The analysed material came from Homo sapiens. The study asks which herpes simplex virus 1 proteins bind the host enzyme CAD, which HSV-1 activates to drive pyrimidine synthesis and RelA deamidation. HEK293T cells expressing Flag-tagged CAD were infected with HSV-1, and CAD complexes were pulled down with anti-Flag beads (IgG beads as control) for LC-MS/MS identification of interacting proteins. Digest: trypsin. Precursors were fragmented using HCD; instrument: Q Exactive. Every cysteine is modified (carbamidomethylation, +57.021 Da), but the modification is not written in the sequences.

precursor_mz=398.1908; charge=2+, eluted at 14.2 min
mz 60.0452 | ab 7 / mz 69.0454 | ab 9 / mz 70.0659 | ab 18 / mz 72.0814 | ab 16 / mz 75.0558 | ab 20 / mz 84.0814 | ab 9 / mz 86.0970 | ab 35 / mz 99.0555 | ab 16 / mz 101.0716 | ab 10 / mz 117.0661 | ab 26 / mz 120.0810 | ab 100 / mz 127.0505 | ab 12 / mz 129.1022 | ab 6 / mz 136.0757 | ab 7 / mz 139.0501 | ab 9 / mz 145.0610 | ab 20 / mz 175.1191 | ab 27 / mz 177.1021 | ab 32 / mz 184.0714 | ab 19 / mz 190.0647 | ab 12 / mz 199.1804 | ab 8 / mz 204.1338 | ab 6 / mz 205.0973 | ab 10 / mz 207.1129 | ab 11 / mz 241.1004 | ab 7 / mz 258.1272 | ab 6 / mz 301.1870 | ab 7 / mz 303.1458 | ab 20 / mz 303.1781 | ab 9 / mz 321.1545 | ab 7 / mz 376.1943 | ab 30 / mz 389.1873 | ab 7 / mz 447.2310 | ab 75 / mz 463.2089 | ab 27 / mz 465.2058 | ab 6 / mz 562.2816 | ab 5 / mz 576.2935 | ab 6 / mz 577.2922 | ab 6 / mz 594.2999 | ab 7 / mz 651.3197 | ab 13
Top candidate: GSGFASNR
Certainty: 0.99
Molecular formula: C32H50N12O12 | Precursor mass error: -0.1 ppm | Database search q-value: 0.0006 | From protein: Multifunctional protein CAD (CAD, P27708) | Protein positions: 564-571 | Residues whose order the peaks leave open: G1-S2, S6-N7
Marked peaks: imm. S at 60.0452, a2+ at 117.0661, imm. F at 120.0810, b2-H2O+ at 127.0505, b2+ at 145.0610, y1+ at 175.1191, GF-CO internal at 177.1021, b3-H2O+ at 184.0714, GF internal at 205.0973, y3+ at 376.1943, precursor-H2O++ at 389.1873, y4+ at 447.2310, y5-H2O+ at 576.2935, y5+ at 594.2999, y6+ at 651.3197